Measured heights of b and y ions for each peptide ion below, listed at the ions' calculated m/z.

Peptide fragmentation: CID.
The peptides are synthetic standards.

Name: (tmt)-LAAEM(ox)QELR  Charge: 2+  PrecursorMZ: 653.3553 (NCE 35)
288.203 999 y2
343.254 333 b1
614.371 666 b4
963.456 333 y8
1018.508 666 b7

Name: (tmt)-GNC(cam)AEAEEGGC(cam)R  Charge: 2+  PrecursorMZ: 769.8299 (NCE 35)
335.150 50 y2
354.142 40 y6^2
392.171 20 y3
401.235 160 b2
449.193 809 y4
561.265 240 b3
578.235 689 y5
632.302 300 b4
707.278 370 y6
778.315 380 y7
832.382 250 b6
907.357 120 y8
961.425 929 b7
978.395 180 y9
1090.467 999 b8
1138.425 140 y10
1147.489 70 b9
1204.510 150 b10
1252.468 60 y11
1364.541 240 b11

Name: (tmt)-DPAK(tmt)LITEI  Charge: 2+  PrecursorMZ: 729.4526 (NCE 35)
345.197 609 b1
362.192 20 y3
435.776 200 b4^2
492.318 470 b5^2
513.287 20 b3
548.860 999 b6^2
557.358 50 y8^2
599.384 410 b7^2
663.905 909 b8^2
870.545 30 b4
945.618 40 y6
983.629 70 b5
1016.655 10 y7
1096.713 70 b6
1113.708 789 y8
1197.761 10 b7

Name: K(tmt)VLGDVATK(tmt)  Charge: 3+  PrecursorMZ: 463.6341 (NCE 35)
285.712 30 b3^2
314.223 20 b4^2
324.218 20 y4^2
371.737 160 b5^2
376.276 370 y1
381.732 20 y5^2
410.242 30 y6^2
421.271 999 b6^2
456.789 430 b7^2
457.334 280 b2
477.323 390 y2
507.313 559 b8^2
516.319 10 y8^2
548.361 410 y3
570.418 70 b3
627.439 30 b4
647.429 10 y4
742.466 130 b5
841.534 50 b6

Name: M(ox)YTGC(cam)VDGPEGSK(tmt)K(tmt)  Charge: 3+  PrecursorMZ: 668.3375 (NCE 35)
311.106 220 b2
367.270 40 y2^2
376.276 150 y1
410.786 40 y3^2
412.154 120 b3
439.297 120 y4^2
469.175 30 b4
503.818 20 y5^2
552.345 260 y6^2
580.856 649 y7^2
629.206 140 b5
638.369 619 y8^2
687.903 380 y9^2
728.274 80 b6
733.534 20 y2
767.919 220 y10^2
796.429 929 y11^2
814.368 40 b13^2
843.301 130 b7
846.953 999 y12^2
877.587 30 y4
900.323 10 b8
928.485 70 y13^2
1126.418 10 b10

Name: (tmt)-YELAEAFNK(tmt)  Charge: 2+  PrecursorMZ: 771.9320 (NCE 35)
376.276 260 y1
393.234 350 b1
490.319 370 y2
522.276 959 b2
635.360 549 b3
637.387 539 y3
706.397 649 b4
708.424 999 y4
835.440 869 b5
837.467 579 y5
906.477 480 b6
908.504 729 y6
1021.588 639 y7
1053.545 310 b7
1150.631 440 y8
1167.588 190 b8

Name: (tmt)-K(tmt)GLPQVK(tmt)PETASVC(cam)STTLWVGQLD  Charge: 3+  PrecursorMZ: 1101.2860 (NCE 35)
379.270 20 b3^2
432.209 10 y4
491.826 30 b5^2
531.277 70 y5
587.428 50 b1
644.450 40 b2
717.357 120 y6
719.989 400 b7^2
757.534 100 b3
768.516 30 b8^2
830.441 40 y7
833.037 120 b9^2
854.586 20 b4
883.561 90 b10^2
919.079 240 b11^2
931.488 100 y8
962.595 150 b12^2
982.645 200 b5
1012.130 210 b13^2
1032.536 40 y9
1081.713 50 b6
1111.072 10 y18^2
1119.568 30 y10
1135.661 80 b15^2
1160.606 20 y19^2
1186.185 120 b16^2
1224.636 10 y20^2
1236.709 190 b17^2
1273.162 20 y21^2
1279.599 70 y11
1293.251 999 b18^2
1329.704 10 y22^2
1358.215 10 y23^2
1378.667 30 y12
1386.290 629 b19^2
1435.824 420 b20^2
1438.971 40 b7
1464.335 130 b21^2
1465.699 60 y13
1528.365 80 b22^2
1536.024 20 b8
1536.736 10 y14
1863.879 20 y17

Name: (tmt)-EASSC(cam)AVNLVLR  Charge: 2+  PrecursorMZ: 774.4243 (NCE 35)
288.203 48 y2
359.213 602 b1
387.271 84 y3
392.756 24 y7^2
430.250 349 b2
472.771 24 y8^2
500.355 72 y4
516.287 84 y9^2
517.282 373 b3
559.803 24 y10^2
604.314 193 b4
614.398 301 y5
713.467 205 y6
764.345 217 b5
784.504 193 y7
835.382 698 b6
934.450 481 b7
944.535 313 y8
1031.567 361 y9
1048.493 361 b8
1118.599 602 y10
1161.577 385 b9
1189.636 999 y11
1260.646 469 b10
1373.730 385 b11